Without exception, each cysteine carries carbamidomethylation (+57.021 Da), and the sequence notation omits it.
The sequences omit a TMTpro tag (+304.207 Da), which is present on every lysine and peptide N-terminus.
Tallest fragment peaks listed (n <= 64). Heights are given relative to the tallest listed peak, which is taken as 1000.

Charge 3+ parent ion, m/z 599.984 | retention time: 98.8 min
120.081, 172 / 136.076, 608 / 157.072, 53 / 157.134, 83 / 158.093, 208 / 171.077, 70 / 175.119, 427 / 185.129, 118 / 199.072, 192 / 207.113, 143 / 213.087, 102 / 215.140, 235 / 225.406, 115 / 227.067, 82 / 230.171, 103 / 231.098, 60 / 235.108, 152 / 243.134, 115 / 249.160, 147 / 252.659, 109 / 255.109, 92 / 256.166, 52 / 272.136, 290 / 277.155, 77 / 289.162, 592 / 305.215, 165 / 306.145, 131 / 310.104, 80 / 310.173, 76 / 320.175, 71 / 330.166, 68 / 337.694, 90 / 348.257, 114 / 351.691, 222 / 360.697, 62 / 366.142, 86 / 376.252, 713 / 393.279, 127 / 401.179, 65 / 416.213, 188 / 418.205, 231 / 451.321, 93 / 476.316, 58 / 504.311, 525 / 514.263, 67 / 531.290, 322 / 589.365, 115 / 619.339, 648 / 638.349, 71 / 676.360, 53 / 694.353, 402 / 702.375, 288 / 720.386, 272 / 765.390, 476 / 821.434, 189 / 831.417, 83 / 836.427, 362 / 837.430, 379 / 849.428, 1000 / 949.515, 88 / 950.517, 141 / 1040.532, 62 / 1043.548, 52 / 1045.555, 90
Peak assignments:
mz,ion
175.119,y_1 +R
289.162,y_2 +N
418.205,y_3 +E
531.290,y_4 +L
694.353,y_5 +Y
765.390,y_6 +A
836.427,y_7 +A
949.515,y_8 +L
376.252,b_1 +A
504.311,b_2 +Q
619.339,b_3 +D
720.386,b_4 +T
849.428,b_5 +E
158.093,y_1-NH3
272.136,y_2-NH3
401.179,y_3-NH3
514.263,y_4-NH3
702.375,b_4-H2O
831.417,b_5-H2O
348.257,a_1
476.316,a_2
821.434,a_5
157.134,internal LA-CO
185.129,internal LA
207.113,internal AY-CO
213.087,internal TE-H2O
215.140,internal EL-CO
231.098,internal TE
235.108,internal AY
243.134,internal EL
249.160,internal YL-CO
256.166,internal LAA
277.155,internal YL
306.145,internal AAY
136.076,imm Y
305.215,cleaved tag
837.430,y_7+i
Shortlist:
- AQDTELAAYLENR	0.99
Modifications: only the fixed ones
Molecular formula: C71[13C]7H125N19[15N]2O27
Calculated mass: 1796.9229 Da
Cleavages seen: 12 of 12
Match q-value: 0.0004
Protein: Diacylglycerol kinase zeta (Dgkz, O08560)
Location: 902-914
Organism: Rattus norvegicus
Measured neutral mass: 1796.930 Da
Order taken from the database: none

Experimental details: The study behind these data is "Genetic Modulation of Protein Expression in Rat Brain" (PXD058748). Source species: Rattus norvegicus. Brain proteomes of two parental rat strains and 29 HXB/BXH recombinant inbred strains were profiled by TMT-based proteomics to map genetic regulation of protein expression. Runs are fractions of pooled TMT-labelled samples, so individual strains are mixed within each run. Digested with trypsin. Peptides were fragmented with HCD and the spectra were recorded on Orbitrap Fusion.